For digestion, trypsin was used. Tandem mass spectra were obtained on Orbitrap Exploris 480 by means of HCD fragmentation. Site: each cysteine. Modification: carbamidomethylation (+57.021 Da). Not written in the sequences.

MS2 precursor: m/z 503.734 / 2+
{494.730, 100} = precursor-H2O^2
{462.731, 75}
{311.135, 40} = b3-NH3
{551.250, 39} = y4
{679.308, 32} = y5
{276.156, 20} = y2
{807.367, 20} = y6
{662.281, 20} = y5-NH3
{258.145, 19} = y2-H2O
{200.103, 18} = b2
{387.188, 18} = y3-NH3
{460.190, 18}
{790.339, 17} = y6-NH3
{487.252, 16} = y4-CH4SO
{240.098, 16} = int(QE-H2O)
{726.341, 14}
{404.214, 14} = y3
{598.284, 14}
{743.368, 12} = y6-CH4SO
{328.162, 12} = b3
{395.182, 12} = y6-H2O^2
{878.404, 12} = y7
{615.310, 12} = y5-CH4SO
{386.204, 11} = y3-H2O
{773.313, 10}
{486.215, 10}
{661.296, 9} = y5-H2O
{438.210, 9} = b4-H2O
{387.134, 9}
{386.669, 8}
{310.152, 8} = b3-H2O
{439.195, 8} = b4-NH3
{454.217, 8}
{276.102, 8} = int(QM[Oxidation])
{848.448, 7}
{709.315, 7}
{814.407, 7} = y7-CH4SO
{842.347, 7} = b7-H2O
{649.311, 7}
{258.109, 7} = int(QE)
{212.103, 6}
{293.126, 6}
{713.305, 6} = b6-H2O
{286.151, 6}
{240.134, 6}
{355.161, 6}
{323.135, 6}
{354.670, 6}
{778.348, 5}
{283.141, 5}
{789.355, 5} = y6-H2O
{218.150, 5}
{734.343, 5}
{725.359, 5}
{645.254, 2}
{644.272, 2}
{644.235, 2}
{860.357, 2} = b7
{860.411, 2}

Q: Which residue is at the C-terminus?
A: K (lysine).

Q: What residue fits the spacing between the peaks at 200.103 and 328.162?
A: The match is glutamine (Q): gap 128.059, residue mass 128.059.

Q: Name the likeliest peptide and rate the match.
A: QAQQM[Oxidation]QEK
Probability: 99%
Alternatives: none found

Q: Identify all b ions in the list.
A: b2, b3 and b7.

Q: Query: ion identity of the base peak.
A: m/z 494.730 is precursor-H2O^2: the whole peptide after loss of water.

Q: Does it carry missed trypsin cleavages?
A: No, none.

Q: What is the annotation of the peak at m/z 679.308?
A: m/z 679.308, ion y5, the last 5 residues (QMQEK), charge 1+.